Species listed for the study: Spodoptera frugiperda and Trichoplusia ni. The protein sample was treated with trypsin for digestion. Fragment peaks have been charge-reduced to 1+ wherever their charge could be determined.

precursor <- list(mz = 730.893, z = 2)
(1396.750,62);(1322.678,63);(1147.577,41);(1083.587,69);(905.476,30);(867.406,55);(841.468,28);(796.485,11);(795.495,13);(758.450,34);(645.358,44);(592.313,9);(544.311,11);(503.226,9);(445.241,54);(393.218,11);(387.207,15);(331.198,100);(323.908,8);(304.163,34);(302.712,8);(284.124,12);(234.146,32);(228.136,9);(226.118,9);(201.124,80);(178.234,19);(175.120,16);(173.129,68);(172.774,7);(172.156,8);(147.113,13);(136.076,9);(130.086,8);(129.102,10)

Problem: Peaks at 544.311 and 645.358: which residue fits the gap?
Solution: The interval measures 101.047 and matches threonine (T), residue mass 101.048.

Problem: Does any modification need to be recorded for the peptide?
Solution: Affirmative: oxidation on M6.

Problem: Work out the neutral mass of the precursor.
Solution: It comes to 1459.771 Da, via (m/z − 1.00728) × 2.

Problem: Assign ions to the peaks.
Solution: [(147.113, "y1+ +K"), (234.146, "y2+ +S"), (331.198, "y3+ +P"), (445.241, "y4+ +N"), (544.311, "y5+ +V"), (645.358, "y6+ +T"), (758.450, "y7+ +L"), (905.476, "y8+ +M(+15.99)"), (1147.577, "y10+ +NQ"), (201.124, "b2+ +SL"), (129.102, "y1-H2O+"), (130.086, "y1-NH3+"), (1083.587, "y10-CH4SO+"), (173.129, "a2+"), (228.136, "int. IN"), (503.226, "int. INQM(+15.99)")]

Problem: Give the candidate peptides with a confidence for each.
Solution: SLINQM(+15.99)LTVNPSK
Confidence in the match: 99%